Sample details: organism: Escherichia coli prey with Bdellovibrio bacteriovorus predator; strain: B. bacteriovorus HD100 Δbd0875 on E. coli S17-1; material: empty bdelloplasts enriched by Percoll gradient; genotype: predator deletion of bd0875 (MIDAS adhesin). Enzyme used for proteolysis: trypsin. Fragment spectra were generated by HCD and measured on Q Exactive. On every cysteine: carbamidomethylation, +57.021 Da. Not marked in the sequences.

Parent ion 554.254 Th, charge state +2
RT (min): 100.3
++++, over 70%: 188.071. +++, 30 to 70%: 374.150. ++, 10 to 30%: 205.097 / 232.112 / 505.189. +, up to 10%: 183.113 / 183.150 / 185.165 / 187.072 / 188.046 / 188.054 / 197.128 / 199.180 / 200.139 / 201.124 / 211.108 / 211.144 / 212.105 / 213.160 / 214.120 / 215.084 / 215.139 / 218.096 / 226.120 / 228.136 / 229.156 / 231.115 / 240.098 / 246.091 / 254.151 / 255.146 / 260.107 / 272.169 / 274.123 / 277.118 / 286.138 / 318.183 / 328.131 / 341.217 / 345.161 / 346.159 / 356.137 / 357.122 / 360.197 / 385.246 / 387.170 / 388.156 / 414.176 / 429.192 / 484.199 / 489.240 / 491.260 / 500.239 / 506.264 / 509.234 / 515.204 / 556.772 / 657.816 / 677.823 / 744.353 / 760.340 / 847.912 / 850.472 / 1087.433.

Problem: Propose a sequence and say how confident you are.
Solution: CVNMVADLW - 0.98

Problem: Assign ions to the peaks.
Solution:
  205.097 y1
  318.183 y2
  260.107 b2
  374.150 b3
  505.189 b4
  356.137 b3-H2O
  357.122 b3-NH3
  232.112 a2
  286.138 internal-VAD
  345.161 internal-VNM

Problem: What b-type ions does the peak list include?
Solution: b2, b3 and b4.

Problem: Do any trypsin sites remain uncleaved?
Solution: Missed sites: 0.

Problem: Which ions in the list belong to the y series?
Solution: y1 and y2.

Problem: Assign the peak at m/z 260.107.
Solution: m/z 260.107 = b2; the first 2 residues (CV), charge 1+.